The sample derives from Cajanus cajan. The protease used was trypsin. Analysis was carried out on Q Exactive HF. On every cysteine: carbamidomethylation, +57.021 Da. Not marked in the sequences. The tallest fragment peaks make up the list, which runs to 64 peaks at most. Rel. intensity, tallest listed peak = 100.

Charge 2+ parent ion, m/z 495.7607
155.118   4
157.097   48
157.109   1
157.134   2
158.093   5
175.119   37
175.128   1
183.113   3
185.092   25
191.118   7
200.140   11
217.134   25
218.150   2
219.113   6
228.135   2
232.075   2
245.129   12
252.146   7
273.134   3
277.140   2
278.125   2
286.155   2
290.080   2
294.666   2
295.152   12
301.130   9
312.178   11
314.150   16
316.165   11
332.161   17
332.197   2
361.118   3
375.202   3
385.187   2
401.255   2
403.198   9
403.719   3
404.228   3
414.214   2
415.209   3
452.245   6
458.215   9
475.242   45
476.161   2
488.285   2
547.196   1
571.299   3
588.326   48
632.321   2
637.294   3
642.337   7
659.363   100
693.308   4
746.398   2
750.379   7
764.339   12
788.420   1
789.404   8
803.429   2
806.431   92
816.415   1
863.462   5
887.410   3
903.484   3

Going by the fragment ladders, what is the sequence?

The precursor appears at m/z 495.7607 with charge 2+; its neutral mass is 989.507 Da.

Stepping through the y ions from the C-terminus, beginning from water plus a proton (19.018):
y1 175.119: +156.101 = R
y2 312.178: +137.059 = H
y3 475.242: +163.064 = Y
y4 588.326: +113.084 = L/I
y5 659.363: +71.037 = A
y6 806.431: +147.068 = F
y7 903.484: +97.053 = P
Last y ion to whole peptide (MH+): 87.03 = S

Starting from a proton (1.007), the b series reads from the N-terminus:
b2 185.092: +184.085 = perhaps P + S (order unknown)
b3 332.161: +147.069 = F
b4 403.198: +71.037 = A

The peptide comes out as SPFAIYHR, calculated mass 989.508 Da. These steps cannot tell L from I.

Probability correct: 99%
Ion assignments:
m/z 175.119: y1 +R
m/z 312.178: y2 +H
m/z 475.242: y3 +Y
m/z 588.326: y4 +I
m/z 294.666: y4²⁺
m/z 659.363: y5 +A
m/z 806.431: y6 +F
m/z 403.719: y6²⁺
m/z 903.484: y7 +P
m/z 452.245: y7²⁺
m/z 185.092: b2 +SP
m/z 332.161: b3 +F
m/z 403.198: b4 +A
m/z 157.109: y1-H2O
m/z 158.093: y1-NH3
m/z 295.152: y2-NH3
m/z 458.215: y3-NH3
m/z 571.299: y4-NH3
m/z 286.155: y4-NH3²⁺
m/z 642.337: y5-NH3
m/z 789.404: y6-NH3
m/z 314.150: b3-H2O
m/z 385.187: b4-H2O
m/z 157.097: a2
m/z 375.202: a4
m/z 191.118: internal-FA-CO
m/z 217.134: internal-PF-CO
m/z 219.113: internal-FA
m/z 245.129: internal-PF
m/z 273.134: internal-YH-CO
m/z 301.130: internal-YH
m/z 316.165: internal-PFA
m/z 332.197: internal-FAI
m/z 414.214: internal-IYH